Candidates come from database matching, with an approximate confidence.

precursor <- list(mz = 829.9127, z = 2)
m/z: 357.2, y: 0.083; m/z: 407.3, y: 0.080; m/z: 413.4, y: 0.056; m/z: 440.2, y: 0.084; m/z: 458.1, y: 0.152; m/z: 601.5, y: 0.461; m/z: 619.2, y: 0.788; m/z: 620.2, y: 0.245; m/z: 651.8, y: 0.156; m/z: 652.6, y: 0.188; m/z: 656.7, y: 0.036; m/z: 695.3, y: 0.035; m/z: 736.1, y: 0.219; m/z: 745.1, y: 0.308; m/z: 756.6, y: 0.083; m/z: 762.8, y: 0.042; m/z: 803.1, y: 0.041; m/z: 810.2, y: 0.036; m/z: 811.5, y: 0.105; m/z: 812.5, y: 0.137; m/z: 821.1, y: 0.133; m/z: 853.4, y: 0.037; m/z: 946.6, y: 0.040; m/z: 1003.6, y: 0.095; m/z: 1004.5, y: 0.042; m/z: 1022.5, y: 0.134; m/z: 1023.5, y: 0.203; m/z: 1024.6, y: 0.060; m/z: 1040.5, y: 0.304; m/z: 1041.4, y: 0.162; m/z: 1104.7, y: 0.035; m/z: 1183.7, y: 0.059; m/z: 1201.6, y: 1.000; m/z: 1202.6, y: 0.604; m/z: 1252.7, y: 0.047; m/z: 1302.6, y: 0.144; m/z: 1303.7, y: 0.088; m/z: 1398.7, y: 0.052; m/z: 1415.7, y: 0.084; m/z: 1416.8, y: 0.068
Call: VAWTPTGNNVPDYPK 99%
Formula: C76H111N19O23
Monoisotopic mass: 1657.8100 Da
Precursor error: +0.5 ppm
Matched intensity: 86%
Peak identities:
- 357.2: b(3)
- 407.3: y(3)
- 440.2: b(4)-18
- 458.1: b(4)
- 601.5: y(11)^2
- 619.2: y(5)
- 620.2: y(5) M+1
- 651.8: y(12)^2
- 695.3: b(7)-18
- 745.1: y(13)^2
- 810.2: b(8)-17
- 821.1: precursor-18^2
- 946.6: y(8)
- 1003.6: y(9)
- 1004.5: y(9) M+1
- 1022.5: b(10)-18
- 1023.5: b(10)-17
- 1024.6: b(10)-17 M+1
- 1040.5: b(10)
- 1041.4: b(10) M+1
- 1104.7: y(10)
- 1183.7: y(11)-18
- 1201.6: y(11)
- 1202.6: y(11) M+1
- 1252.7: b(12)
- 1302.6: y(12)
- 1303.7: y(12) M+1
- 1398.7: b(13)-17
- 1415.7: b(13)
- 1416.8: b(13) M+1

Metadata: Soil proteins extracted by heat/thaw/phenol/chloroform or surfactant methods, trypsin digestion, label-free LC-MS/MS on an LTQ Orbitrap. Conditions of this sample: organism: uncultivated soil bacteria; material: soil (bacterial protein); setting: grassland soil, untreated control area, 5-10 cm depth. For digestion, trypsin was used. Acquisition instrument: LTQ Orbitrap. Fragment masses are of low resolution, good to about 0.5 m/z.